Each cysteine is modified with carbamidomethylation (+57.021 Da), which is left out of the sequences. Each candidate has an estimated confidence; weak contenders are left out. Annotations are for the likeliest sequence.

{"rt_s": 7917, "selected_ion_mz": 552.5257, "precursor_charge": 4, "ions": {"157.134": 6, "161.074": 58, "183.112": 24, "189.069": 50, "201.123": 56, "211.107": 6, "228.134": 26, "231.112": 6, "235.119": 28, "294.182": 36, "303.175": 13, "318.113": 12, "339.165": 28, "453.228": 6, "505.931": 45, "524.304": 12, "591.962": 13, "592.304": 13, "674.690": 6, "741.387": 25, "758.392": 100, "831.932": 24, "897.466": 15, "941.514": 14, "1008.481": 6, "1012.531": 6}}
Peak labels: {"741.387": "y7", "941.514": "y9", "1012.531": "y10", "758.392": "y14^2", "505.931": "y14^3", "831.932": "y15^2", "189.069": "b2", "318.113": "b3", "201.123": "y4-NH3^2", "161.074": "a2", "228.134": "VQ internal"}
Proposed sequence: GMEVQFPYDKASIGHEGTLK
Estimated confidence: 90%
Modified residues: none
Formula: C98H151N25O31S
Theoretical neutral mass: 2206.0729 Da
Precursor error: +0.4 ppm
Neutral mass: 2206.074 Da

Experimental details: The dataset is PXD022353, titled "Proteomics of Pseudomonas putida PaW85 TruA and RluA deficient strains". Organism: Pseudomonas putida KT2440. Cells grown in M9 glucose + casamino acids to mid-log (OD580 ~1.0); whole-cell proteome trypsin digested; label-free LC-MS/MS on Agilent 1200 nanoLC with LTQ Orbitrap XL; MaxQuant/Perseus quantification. For digestion, trypsin was used. MS instrument: LTQ Orbitrap XL.